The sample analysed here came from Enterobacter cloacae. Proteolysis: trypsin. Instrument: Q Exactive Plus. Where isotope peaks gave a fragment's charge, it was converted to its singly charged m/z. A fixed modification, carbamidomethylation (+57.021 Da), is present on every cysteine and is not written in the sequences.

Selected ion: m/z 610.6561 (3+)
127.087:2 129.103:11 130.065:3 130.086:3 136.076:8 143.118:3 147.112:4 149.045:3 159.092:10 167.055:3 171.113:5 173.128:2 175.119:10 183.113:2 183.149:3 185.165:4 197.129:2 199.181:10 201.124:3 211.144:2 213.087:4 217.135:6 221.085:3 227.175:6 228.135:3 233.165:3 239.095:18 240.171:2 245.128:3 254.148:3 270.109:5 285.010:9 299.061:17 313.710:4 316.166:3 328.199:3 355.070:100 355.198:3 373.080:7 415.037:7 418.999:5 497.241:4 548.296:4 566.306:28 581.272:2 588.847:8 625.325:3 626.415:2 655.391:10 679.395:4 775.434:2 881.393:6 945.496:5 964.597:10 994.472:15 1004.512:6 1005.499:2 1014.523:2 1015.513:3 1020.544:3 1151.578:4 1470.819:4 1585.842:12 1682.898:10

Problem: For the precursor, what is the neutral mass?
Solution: 1828.946 Da = 3 × (m/z − 1.00728).

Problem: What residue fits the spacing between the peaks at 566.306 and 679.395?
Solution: gap=113.089; residue=leucine or isoleucine (L/I); residue mass=113.084

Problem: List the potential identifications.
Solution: FPDGLELIEHIPQGHK
Match confidence: 99%

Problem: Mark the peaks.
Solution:
- 129.103: y(1)-H2O
- 130.086: y(1)-NH3
- 147.112: y(1)
- 217.135: a(2)
- 245.128: b(2)
- 566.306: y(5)
- 679.395: y(6)
- 945.496: y(8)
- 1014.523: b(9)
- 1015.513: b(9) isotope
- 1151.578: b(10)
- 1470.819: y(13)
- 1585.842: y(14)
- 1682.898: y(15)